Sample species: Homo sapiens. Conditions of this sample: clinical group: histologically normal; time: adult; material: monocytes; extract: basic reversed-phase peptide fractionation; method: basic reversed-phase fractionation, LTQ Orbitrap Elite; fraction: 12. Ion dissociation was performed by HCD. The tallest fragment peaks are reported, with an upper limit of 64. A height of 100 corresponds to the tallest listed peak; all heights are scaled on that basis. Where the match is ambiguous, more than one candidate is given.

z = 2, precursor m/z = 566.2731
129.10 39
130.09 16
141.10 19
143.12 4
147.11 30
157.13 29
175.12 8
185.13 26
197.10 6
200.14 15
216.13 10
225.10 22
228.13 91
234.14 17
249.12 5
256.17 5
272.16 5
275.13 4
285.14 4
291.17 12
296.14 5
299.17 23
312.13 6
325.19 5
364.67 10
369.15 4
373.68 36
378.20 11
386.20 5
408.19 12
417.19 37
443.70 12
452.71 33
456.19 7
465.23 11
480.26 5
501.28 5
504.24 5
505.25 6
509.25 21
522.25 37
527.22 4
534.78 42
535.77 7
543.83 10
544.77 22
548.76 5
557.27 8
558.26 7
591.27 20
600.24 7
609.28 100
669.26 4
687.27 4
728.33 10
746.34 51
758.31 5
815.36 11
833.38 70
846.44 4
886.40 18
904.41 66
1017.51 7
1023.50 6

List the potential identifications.
[Carbamyl]-ALASHSGSSGSK 99%

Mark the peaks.
129.10 (y1-18), 130.09 (y1-17), 147.11 (y1), 157.13 (int LA-28), 185.13 (int LA), 197.10 (int SH-28), 200.14 (a2), 216.13 (y2-18), 225.10 (int SH), 228.13 (b2), 234.14 (y2), 272.16 (int LAS), 291.17 (y3), 296.14 (int ASH), 299.17 (b3), 312.13 (int SHS), 364.67 (y8-18^2+), 369.15 (int SHSG), 373.68 (y8^2+), 378.20 (y4), 386.20 (b4), 408.19 (y9-18^2+), 417.19 (y9^2+), 443.70 (y10-18^2+), 452.71 (y10^2+), 465.23 (y5), 504.24 (y6-18), 505.25 (b5-18), 509.25 (y11^2+), 522.25 (y6), 557.27 (parent-18^2+), 591.27 (y7-18), 609.28 (y7), 728.33 (y8-18), 746.34 (y8), 815.36 (y9-18), 833.38 (y9), 886.40 (y10-18), 904.41 (y10)

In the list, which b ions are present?
b2, b3 and b4.

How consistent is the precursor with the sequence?
The expected m/z is 566.2731, making the error 0.0 ppm.